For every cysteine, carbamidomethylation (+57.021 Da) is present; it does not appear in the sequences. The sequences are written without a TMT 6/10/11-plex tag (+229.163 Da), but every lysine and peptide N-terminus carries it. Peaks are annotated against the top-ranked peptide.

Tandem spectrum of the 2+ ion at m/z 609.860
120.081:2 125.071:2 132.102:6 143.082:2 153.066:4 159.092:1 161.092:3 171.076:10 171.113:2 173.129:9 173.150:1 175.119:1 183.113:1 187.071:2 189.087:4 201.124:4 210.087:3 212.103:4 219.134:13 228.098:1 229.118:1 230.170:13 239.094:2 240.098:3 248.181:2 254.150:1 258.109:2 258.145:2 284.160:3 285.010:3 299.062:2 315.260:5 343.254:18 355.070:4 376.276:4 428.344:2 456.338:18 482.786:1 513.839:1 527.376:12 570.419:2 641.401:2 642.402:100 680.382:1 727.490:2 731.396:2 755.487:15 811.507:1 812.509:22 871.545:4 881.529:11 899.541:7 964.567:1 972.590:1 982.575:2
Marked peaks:
132.102 → y1 +I
219.134 → y2 +S
343.254 → b1 +L
456.338 → b2 +I
527.376 → b3 +A
642.402 → b4 +D
755.487 → b5 +L
812.509 → b6 +G
899.541 → b7 +S
201.124 → y2-H2O
881.529 → b7-H2O
982.575 → b8-H2O
315.260 → a1
428.344 → a2
727.490 → a5
871.545 → a7
161.092 → int(ST-CO)
171.076 → int(ST-H2O)
171.113 → int(LG)
187.071 → int(AD)
189.087 → int(ST)
229.118 → int(DL)
258.145 → int(LGS)
230.170 → intact tag
Assignment: LIADLGSTSI
Confidence in the match: firm, 99%
Formula: C51[13C]4H96N11[15N]O18
Explained intensity: 80%
Bond coverage: 9 of 9
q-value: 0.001
Protein: Protein FAM3C (FAM3C, Q92520)
Residues: 164-173
Species: Homo sapiens
Observed mass: 1217.705 Da
Cleavage: one end was not made by the enzyme

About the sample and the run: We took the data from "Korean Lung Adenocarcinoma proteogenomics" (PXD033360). Taxonomy: Homo sapiens. Experimental condition: material: lung tissue; clinical group: never-smoker lung adenocarcinoma without EGFR or ALK alteration; extract: tryptic peptides, high-pH reversed-phase fraction, global proteome; fraction: 7. Proteins were subjected to digestion with trypsin. The instrument in this experiment was Q Exactive; ions were fragmented by HCD.